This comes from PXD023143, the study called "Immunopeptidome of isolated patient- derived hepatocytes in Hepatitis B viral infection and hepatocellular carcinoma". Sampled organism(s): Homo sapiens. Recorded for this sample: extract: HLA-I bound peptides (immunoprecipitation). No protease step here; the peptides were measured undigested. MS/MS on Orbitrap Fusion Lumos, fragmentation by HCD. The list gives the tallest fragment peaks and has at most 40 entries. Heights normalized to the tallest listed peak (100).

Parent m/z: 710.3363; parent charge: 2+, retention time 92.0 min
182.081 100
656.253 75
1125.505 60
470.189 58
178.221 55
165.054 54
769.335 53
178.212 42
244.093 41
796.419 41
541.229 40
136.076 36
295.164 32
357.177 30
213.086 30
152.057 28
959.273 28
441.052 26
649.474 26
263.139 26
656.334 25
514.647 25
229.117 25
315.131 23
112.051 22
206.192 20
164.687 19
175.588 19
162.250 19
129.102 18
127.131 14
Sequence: [Gln->pyro-Glu]-QTEQADLINELY (0.99)
PTMs: cyclisation to pyroglutamate on the N-terminus | Molecular formula: C62H94N14O24 | Monoisotopic mass: 1418.6565 Da | Mass error: +1.1 ppm | Matched intensity: 54% | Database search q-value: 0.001 | Protein: Ubiquitin carboxyl-terminal hydrolase 47 (USP47, Q96K76) | Location: 290-301 | Protein's organism: Homo sapiens | Residues whose order the peaks leave open: Q1-T2, E3-Q4, I8-E10
Peak labels:
136.076,imm(Y)
182.081,y1
213.086,b2
229.117,internal DL
244.093,internal NE
295.164,y2
315.131,internal QAD
357.177,internal INE
470.189,b4
541.229,b5
656.253,b6
769.335,b7
1125.505,b10